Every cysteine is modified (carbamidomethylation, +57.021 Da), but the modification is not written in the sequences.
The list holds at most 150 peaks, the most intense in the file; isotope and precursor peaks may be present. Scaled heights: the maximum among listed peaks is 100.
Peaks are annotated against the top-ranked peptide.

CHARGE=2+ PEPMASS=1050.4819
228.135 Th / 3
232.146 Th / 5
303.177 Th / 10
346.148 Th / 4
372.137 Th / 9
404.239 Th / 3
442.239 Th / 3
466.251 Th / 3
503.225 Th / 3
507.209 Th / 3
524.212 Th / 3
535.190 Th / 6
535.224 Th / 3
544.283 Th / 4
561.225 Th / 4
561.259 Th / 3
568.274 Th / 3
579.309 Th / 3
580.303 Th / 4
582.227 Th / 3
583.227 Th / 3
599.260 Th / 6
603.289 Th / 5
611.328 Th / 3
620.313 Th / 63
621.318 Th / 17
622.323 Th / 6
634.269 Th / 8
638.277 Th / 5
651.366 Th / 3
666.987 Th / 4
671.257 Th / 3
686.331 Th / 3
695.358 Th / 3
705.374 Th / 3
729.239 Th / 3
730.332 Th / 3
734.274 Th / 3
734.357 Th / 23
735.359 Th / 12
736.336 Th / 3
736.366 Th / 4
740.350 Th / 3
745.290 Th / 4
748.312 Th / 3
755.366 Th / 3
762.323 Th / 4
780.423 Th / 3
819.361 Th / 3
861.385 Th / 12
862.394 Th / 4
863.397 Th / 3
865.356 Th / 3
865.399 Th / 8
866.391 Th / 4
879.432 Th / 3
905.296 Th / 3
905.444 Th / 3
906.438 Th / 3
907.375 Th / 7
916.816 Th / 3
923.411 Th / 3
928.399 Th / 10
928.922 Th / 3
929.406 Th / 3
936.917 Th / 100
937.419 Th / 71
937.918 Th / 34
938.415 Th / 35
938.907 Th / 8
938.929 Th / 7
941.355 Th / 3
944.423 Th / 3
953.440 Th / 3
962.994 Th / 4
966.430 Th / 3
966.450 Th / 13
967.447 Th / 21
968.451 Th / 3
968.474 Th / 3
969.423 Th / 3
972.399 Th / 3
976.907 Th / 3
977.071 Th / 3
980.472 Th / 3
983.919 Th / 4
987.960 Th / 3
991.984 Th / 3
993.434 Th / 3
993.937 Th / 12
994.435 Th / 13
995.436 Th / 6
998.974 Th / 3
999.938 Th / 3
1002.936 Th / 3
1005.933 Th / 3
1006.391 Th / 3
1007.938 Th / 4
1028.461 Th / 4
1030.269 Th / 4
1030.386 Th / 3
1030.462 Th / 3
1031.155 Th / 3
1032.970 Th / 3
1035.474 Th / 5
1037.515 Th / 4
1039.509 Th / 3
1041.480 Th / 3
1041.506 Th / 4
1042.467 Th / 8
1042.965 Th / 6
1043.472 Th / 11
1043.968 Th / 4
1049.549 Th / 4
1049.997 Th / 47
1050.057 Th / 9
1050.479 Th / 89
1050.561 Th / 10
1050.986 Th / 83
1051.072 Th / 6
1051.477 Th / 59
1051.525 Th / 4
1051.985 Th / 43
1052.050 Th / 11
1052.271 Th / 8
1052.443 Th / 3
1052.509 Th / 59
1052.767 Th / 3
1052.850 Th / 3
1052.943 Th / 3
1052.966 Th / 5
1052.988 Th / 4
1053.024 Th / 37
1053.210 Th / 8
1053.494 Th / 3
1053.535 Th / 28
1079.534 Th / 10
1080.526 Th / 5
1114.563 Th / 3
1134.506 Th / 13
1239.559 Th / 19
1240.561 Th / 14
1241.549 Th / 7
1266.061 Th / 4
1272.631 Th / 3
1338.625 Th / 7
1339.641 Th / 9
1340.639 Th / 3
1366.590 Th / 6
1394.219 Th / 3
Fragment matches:
- y16++, 936.917
- parent++, 1050.479
- parent++ isotope, 1050.986
- y16++ isotope, 937.419
- y6, 620.313
- y16++ 3rd isotope, 938.415
- y16++ 2nd isotope, 937.918
- y7, 734.357
- y11, 1239.559
- y6 isotope, 621.318
- y11 isotope, 1240.561
- y9, 966.450
- b9, 1134.506
- y17++ isotope, 994.435
- y7 isotope, 735.359
- b7, 861.385
- y17++, 993.937
- y3, 303.177
- y10, 1079.534
- y16-NH3++, 928.399
- PNCYV internal, 634.269
- y8, 865.399
- y12, 1338.625
- b11, 1366.590
- y6 2nd isotope, 622.323
- b5, 599.260
- y6-NH3, 603.289
- b7 isotope, 862.394
- y7 2nd isotope, 736.366
- b6-NH3, 745.290
- b6, 762.323
- b7 2nd isotope, 863.397
- parent-H2O++, 1041.480
- b2, 228.135
- b5-NH3, 582.227
Top hit: LNPNCYVCITMNPGYAGR, probability 0.99
Mods: only the fixed ones
Precursor mass error: +5.0 ppm
Bonds covered: 11 of 17
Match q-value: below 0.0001
Order taken from the database: P3-C5, P13-Y15, A16-R18

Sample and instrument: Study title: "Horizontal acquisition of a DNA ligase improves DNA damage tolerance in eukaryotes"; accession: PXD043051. Organism: Adineta vaga. Recorded for this sample: material: whole animal soluble protein extract. The protein sample was treated with trypsin for digestion. These spectra were measured on timsTOF Pro.